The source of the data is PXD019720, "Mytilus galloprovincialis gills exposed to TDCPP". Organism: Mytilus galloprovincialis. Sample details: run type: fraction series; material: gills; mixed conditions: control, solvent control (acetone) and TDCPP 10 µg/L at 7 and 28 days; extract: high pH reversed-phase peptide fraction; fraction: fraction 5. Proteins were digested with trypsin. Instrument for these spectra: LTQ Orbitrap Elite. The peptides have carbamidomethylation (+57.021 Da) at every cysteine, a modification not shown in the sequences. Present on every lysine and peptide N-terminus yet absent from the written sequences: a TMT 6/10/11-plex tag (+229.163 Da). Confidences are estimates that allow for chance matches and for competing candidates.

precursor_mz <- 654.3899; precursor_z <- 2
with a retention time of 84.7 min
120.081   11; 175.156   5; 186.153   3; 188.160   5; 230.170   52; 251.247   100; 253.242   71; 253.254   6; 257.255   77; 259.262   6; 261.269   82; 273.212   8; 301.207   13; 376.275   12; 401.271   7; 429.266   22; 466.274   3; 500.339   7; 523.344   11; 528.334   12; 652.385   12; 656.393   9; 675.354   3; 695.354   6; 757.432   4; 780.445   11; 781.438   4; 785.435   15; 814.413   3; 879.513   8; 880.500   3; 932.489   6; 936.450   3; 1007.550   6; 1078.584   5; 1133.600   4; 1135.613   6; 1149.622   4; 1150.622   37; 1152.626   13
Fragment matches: cleaved tag (230.170), b2 (429.266), b5 (785.435), b1 (301.207), b3 (528.334), y3 (652.385), y1 (376.275), imm. F (120.081), y2 (523.344), y4 (780.445), b4 (656.393), a1 (273.212), y5 (879.513), a3 (500.339), a2 (401.271)
Candidates, best first:
1. AQVQEFK	almost certain, 99%
PTMs: only the fixed ones
Elemental formula: C54[13C]8H100N12[15N]2O16
Calculated monoisotopic mass: 1306.7651 Da
Precursor error: +0.1 ppm
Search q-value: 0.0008
From protein: EF-hand domain-containing protein (MGAL_10B011926, A0A8B6EFV5)
Taxon: Mytilus galloprovincialis
Residues the ladder does not order: none